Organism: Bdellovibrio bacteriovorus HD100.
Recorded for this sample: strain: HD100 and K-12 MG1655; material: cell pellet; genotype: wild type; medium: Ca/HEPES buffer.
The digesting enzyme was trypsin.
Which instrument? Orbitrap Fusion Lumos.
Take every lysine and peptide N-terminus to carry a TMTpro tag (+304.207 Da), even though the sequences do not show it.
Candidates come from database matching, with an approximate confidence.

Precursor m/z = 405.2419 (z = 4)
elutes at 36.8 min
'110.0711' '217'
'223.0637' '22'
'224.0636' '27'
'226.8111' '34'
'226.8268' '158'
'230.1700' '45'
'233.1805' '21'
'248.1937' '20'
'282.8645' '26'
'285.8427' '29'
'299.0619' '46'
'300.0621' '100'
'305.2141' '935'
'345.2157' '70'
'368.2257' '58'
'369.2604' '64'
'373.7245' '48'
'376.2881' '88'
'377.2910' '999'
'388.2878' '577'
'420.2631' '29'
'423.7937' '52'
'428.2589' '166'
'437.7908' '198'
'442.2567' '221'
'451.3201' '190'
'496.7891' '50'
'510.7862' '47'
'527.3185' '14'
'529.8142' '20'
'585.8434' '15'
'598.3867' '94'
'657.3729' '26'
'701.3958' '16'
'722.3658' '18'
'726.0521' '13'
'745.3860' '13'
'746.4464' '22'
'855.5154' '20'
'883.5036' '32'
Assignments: {"y(1)": 451.3201, "y(2)": 598.3867, "y(3)^2": 368.2257, "b(3)^2": 345.2157, "b(4)": 746.4464, "b(4)^2": 373.7245, "b(5)": 883.5036, "b(5)^2": 442.2567, "b(6)^2": 510.7862, "a(5)": 855.5154, "immonium H": 110.0711, "intact tag": 305.2141}
Best match: RIDGHHFK
Confidence in the match: very high
Also possible: none close
Mods: only the fixed ones
Formula: C61[13C]14H118N18[15N]4O17
Calculated monoisotopic mass: 1616.9396 Da
Explained intensity: 40%
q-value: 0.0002
From protein: Osmotically inducible protein OsmC (yhfA, Q6MNU5)
Organism: Bdellovibrio bacteriovorus
Measured neutral mass: 1616.938 Da